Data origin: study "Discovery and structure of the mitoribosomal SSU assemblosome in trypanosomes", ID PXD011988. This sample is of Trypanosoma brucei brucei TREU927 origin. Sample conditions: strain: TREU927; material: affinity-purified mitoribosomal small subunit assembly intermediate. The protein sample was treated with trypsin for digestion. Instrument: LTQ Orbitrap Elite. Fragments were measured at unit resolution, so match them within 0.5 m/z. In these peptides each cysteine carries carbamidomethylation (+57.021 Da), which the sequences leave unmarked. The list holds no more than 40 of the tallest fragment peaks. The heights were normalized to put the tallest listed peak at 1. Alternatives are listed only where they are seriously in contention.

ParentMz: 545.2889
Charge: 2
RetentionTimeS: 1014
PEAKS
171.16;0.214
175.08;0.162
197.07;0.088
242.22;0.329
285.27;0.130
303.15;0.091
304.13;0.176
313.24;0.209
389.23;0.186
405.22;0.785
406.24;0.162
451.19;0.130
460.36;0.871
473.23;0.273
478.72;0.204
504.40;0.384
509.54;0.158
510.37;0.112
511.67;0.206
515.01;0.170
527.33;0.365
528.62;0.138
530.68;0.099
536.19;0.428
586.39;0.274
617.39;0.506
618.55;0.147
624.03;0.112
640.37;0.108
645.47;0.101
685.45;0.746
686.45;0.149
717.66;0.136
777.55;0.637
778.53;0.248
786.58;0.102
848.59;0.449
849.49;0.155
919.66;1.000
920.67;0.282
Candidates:
1) AVAACLVTER (confident, 99%)
Modified residues: only the fixed ones
Calculated monoisotopic mass: 1088.5648 Da
Backbone bonds with an ion: 8 of 9
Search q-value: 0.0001
Precursor neutral mass: 1088.563 Da
Residues the ladder does not order: A1-V2
Marked peaks: 171.16 [b2+], 175.08 [y1+], 242.22 [b3+], 285.27 [a4+], 304.13 [y2+], 313.24 [b4+], 389.23 [y6++], 405.22 [y3+], 406.24 [y3+ isotope], 460.36 [y8++], 473.23 [b5+], 504.40 [y4+], 536.19 [prec-H2O++], 586.39 [b6+], 617.39 [y5+], 618.55 [y5+ isotope], 685.45 [b7+], 686.45 [b7+ isotope], 777.55 [y6+], 778.53 [y6+ isotope], 786.58 [b8+], 848.59 [y7+], 849.49 [y7+ isotope], 919.66 [y8+], 920.67 [y8+ isotope]